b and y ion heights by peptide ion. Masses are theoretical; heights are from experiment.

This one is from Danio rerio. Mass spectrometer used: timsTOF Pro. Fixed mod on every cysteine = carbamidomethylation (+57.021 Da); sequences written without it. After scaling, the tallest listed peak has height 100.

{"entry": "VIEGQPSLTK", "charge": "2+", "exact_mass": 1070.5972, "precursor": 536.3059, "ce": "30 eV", "peaks": [[972.536, 10.0, "y9"], [859.452, 100.0, "y8"], [730.409, 65.0, "y7"], [711.367, 2.0, "b7"], [673.388, 12.6, "y6"], [545.329, 86.7, "y5"], [527.282, 11.3, "b5"], [448.277, 12.4, "y4"], [399.224, 14.6, "b4"], [361.245, 14.2, "y3"], [342.202, 14.2, "b3"], [248.160, 13.7, "y2"], [213.160, 6.0, "b2"]]}

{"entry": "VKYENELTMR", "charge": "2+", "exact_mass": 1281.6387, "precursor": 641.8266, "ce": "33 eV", "peaks": [[1183.578, 4.2, "y9"], [1108.534, 2.6, "b9"], [1055.483, 100.0, "y8"], [977.494, 2.5, "b8"], [892.419, 49.4, "y7"], [876.446, 2.6, "b7"], [763.377, 43.2, "y6"], [763.362, 2.9, "b6"], [649.334, 18.0, "y5"], [634.320, 2.9, "b5"], [520.291, 16.2, "y4"], [520.277, 5.0, "b4"], [407.207, 7.1, "y3"], [391.234, 9.7, "b3"], [306.159, 3.4, "y2"], [228.171, 7.2, "b2"]]}

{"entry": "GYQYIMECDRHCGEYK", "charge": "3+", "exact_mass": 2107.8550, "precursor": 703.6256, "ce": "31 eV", "peaks": [[1316.540, 38.2, "b10"], [1224.488, 28.4, "y9"], [981.882, 21.6, "b15++"], [949.431, 49.0, "y7"], [944.892, 79.4, "y14++"], [880.863, 52.9, "y13++"], [835.829, 44.1, "b13++"], [799.331, 35.3, "y12++"], [793.330, 35.3, "y6"], [742.789, 49.0, "y11++"], [677.269, 100.0, "y10++"], [656.271, 41.2, "y5"], [625.298, 9.8, "b5"], [612.748, 64.7, "y9++"], [512.214, 41.2, "b4"], [496.240, 12.7, "y4"], [475.219, 63.7, "y7++"], [439.219, 8.8, "y3"], [349.151, 34.3, "b3"]]}

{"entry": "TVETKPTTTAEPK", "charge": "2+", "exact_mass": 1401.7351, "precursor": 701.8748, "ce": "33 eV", "peaks": [[1159.584, 33.9, "b11"], [972.536, 70.9, "y9"], [844.441, 100.0, "y8"], [646.341, 16.1, "y6"], [559.309, 61.3, "b5"], [545.293, 40.3, "y5"], [444.245, 58.1, "y4"], [431.214, 35.5, "b4"], [373.208, 79.1, "y3"], [330.166, 61.3, "b3"]]}